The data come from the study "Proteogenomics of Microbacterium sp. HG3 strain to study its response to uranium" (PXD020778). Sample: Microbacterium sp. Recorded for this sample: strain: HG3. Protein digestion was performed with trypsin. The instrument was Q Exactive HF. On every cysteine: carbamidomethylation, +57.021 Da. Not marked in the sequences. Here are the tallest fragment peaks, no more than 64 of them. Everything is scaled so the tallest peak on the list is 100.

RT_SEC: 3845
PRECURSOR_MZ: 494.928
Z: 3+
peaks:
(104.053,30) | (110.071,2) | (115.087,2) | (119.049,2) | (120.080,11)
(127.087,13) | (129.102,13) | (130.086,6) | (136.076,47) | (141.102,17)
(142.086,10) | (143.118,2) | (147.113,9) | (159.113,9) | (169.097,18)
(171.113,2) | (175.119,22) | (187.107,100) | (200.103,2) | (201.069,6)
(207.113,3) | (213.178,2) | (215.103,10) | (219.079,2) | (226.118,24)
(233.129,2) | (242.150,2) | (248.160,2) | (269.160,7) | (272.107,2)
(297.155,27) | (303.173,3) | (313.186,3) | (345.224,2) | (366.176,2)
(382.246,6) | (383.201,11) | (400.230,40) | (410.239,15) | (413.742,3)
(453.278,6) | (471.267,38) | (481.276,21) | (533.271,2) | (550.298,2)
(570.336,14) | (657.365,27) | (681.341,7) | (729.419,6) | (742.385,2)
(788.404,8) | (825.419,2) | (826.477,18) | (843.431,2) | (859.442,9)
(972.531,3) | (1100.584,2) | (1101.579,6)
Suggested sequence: DVPAGALAMSVAPQR, 0.99
Modified residues: none
Bonds covered: 11 of 14
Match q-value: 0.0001
From protein: Bifunctional protein GlmU (glmU, A0AAD3ZY69)
Location: 436-450
Order taken from the database: D1-V2, P3-A4, G5-A6
Peak identities: 104.053 immonium M, 141.102 int PA-CO, 143.118 int VA-CO, 169.097 int PA, 171.113 int VA, 175.119 y1, 187.107 a2, 200.103 int AGA, 201.069 int MS-H2O, 215.103 b2, 219.079 int MS, 226.118 int PQ, 242.150 int GAL, 297.155 int APQ, 303.173 y2, 313.186 int AGAL, 383.201 y3-NH3, 400.230 y3, 410.239 int PAGAL, 471.267 y4, 481.276 int PAGALA, 570.336 y5, 657.365 y6, 788.404 y7, 859.442 y8, 972.531 y9, 1100.584 y11